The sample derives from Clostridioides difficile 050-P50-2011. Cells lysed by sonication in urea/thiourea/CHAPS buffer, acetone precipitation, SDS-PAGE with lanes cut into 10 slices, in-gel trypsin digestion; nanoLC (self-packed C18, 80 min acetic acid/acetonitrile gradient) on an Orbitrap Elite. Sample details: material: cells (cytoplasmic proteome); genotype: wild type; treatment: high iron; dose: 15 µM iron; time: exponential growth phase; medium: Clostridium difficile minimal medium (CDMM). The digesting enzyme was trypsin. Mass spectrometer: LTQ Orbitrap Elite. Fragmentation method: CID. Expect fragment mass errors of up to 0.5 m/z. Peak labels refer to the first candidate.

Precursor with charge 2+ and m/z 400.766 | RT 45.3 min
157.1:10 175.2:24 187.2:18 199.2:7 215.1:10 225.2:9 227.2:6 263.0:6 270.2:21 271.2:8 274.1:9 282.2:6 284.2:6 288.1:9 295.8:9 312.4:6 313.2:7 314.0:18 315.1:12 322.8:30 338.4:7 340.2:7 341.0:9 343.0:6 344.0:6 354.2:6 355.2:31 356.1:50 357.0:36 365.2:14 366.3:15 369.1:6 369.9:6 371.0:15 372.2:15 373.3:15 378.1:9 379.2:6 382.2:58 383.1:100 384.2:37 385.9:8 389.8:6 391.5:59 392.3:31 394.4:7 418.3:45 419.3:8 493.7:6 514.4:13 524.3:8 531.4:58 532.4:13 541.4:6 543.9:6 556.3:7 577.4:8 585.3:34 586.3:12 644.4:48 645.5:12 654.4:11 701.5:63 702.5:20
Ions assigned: {"y7": 701.5, "precursor-H2O++": 391.5, "y5": 531.4, "y6": 644.4, "y4": 418.3, "y6++": 322.8, "b3": 270.2, "y7 isotope": 702.5, "b4-H2O": 365.2, "y5 isotope": 532.4, "y6 isotope": 645.5, "b7": 654.4, "b2": 157.1, "y4 isotope": 419.3, "b6": 541.4}
Proposed sequence: VGLIGTIK
Confidence: 99%
Mods: none | Molecular formula: C37H69N9O10 | Calculated mass: 799.5167 Da | Explained intensity: 36% | Protein's organism: Clostridioides difficile